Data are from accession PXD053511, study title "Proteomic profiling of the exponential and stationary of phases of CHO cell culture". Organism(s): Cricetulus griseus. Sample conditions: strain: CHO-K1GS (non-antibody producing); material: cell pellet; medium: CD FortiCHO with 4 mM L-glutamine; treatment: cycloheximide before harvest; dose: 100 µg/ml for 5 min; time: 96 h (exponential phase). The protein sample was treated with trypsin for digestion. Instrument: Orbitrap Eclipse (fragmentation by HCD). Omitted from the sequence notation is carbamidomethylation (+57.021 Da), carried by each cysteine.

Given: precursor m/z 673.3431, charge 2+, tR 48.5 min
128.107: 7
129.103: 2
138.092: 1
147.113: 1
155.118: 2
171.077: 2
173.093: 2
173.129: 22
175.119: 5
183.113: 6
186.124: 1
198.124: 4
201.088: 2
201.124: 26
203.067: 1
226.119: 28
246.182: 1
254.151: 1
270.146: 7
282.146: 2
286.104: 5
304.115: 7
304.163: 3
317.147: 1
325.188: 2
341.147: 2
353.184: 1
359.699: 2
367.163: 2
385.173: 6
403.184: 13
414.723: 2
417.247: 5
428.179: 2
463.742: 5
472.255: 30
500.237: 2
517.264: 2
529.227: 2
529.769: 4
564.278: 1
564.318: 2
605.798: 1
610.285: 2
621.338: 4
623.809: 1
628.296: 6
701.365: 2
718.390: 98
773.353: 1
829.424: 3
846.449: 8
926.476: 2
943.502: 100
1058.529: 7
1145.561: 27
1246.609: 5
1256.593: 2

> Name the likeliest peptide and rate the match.
VTSDPQPGFLER
ID confidence: high

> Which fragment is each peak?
{"943.502": "y8+", "718.390": "y6+", "472.255": "y8++", "226.119": "int PQ", "1145.561": "y10+", "201.124": "b2+", "173.129": "a2+", "403.184": "b4+", "846.449": "y7+", "1058.529": "y9+", "304.115": "int TSD", "270.146": "b3-H2O+", "183.113": "b2-H2O+", "628.296": "b6+", "385.173": "b4-H2O+", "417.247": "y3+", "1246.609": "y11+", "463.742": "y8-NH3++", "175.119": "y1+", "286.104": "int TSD-H2O", "621.338": "y5+", "198.124": "int PQ-CO", "529.769": "y9++", "304.163": "y2+", "829.424": "y7-NH3+", "926.476": "y8-NH3+", "701.365": "y6-NH3+", "341.147": "int DPQ", "610.285": "b6-H2O+", "428.179": "int SDPQ", "359.699": "y6++", "500.237": "b5+", "414.723": "y7-H2O++", "564.318": "y4+", "564.278": "y10-H2O++", "203.067": "int SD", "623.809": "y11++"}

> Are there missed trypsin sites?
No missed cleavages.

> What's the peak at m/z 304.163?
The signal at m/z 304.163 is annotated y2+: the last 2 residues (ER), charge 1+.